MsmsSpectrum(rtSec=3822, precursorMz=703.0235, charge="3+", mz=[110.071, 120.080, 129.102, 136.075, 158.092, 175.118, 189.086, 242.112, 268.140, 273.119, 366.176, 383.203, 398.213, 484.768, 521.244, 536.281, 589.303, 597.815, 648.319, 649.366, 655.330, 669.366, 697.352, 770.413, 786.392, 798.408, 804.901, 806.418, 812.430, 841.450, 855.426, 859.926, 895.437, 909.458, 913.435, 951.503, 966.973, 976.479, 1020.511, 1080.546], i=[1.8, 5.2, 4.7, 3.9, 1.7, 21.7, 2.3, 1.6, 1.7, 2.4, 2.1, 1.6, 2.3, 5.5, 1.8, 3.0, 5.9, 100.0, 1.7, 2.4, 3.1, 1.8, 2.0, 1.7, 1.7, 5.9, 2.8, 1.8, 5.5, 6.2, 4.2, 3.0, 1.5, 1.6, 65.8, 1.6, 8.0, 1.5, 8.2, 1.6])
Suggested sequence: (ac)-AQRTGLEDPERYLFVDR [near certain, 99%]
Modifications: acetylation on the N-terminus; Calculated mass: 2106.0494 Da; Error: -0.4 ppm; Bonds covered: 13 of 16; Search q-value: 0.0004; Protein: Myosin-10 (MYH10, P35580); Location: 2-18; Order not fixed by the main ion series: A1-Q2, G5-L6, P9-E10
Assignments: {"120.080": "F immonium", "136.075": "Y immonium", "158.092": "y1-NH3", "175.118": "y1", "242.112": "b2", "273.119": "y2-NH3", "383.203": "internal PER", "398.213": "b3", "484.768": "y7++", "536.281": "y4", "589.303": "y9-NH3++", "597.815": "y9++", "648.319": "b11++", "649.366": "y5", "655.330": "y10++", "669.366": "b6", "697.352": "precursor-NH3+++", "770.413": "a7", "786.392": "b13++", "798.408": "b7", "804.901": "y13++", "806.418": "internal PERYLF", "812.430": "y6", "855.426": "y14++", "859.926": "b14++", "909.458": "b15++", "913.435": "b8", "951.503": "y7-NH3", "966.973": "b16++", "1080.546": "y8-NH3"}

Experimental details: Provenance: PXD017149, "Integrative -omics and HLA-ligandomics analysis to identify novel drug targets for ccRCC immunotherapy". Organism: Homo sapiens. Digestion protocol: none (no protease). The peptide ions were fragmented by HCD; the mass spectrometer was LTQ Orbitrap.